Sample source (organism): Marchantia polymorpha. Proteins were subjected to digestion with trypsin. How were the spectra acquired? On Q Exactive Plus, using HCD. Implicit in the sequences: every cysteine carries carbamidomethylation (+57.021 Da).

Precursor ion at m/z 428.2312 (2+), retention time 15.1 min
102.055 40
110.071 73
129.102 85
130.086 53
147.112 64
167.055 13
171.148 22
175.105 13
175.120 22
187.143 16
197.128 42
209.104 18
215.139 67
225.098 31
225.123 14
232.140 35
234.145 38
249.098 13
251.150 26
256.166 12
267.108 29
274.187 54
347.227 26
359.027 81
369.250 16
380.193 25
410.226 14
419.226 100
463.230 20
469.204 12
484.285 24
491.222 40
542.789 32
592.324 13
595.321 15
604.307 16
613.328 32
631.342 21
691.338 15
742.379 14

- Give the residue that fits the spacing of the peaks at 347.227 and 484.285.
  With a residue mass of 137.059, histidine (H) matches the gap of 137.058.

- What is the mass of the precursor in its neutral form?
  From (m/z − 1.00728) × 2 we get 854.448 Da.

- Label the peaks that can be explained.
  102.055 -> a1+, 110.071 -> imm H, 129.102 -> y1-H2O+, 130.086 -> y1-NH3+, 147.112 -> y1+, 215.139 -> a2+, 225.123 -> b2-H2O+, 234.145 -> y2+, 249.098 -> int EH-H2O, 251.150 -> int HL, 267.108 -> int EH, 347.227 -> y3+, 380.193 -> int LEH, 419.226 -> parent-H2O++, 484.285 -> y4+, 491.222 -> b4-H2O+, 595.321 -> y5-H2O+, 604.307 -> b5-H2O+, 613.328 -> y5+, 691.338 -> b6-H2O+

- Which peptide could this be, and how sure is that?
  ELEHLSK
Probability correct: 0.99

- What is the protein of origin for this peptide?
  DUF924 domain-containing protein (Mp_4g13340, A0AAF6B9H2), residues 303 to 309; it is shared, with other genes numbering 2.

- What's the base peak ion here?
  m/z 419.226 represents parent-H2O++, namely the whole peptide after loss of water.

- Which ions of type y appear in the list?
  y1, y2, y3, y4 and y5.